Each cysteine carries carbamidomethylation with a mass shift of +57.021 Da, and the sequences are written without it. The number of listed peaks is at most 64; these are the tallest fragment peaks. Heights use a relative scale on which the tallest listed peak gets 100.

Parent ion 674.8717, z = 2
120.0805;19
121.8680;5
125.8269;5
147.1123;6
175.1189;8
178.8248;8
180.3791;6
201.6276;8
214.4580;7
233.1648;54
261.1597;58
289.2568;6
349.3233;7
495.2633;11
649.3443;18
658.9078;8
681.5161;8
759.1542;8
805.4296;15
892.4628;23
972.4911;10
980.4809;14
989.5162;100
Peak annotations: 989.5162 y9 | 261.1597 b2 | 233.1648 a2 | 892.4628 y8 | 120.0805 F immonium | 649.3443 y5 | 805.4296 y7 | 495.2633 y9²⁺ | 972.4911 y9-NH3 | 175.1189 y1
Best candidate: IFVPSGVFNVNR (confidence 99%)
PTMs: none
Mass error: -0.8 ppm
Observed mass: 1347.729 Da
Residues whose order the peaks leave open: I1-F2, G6-V7, F8-N11

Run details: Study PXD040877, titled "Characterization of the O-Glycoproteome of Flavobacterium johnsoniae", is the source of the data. Organism: Flavobacterium johnsoniae UW101. Protease: trypsin. Measurements were performed with Orbitrap Fusion Lumos as the instrument.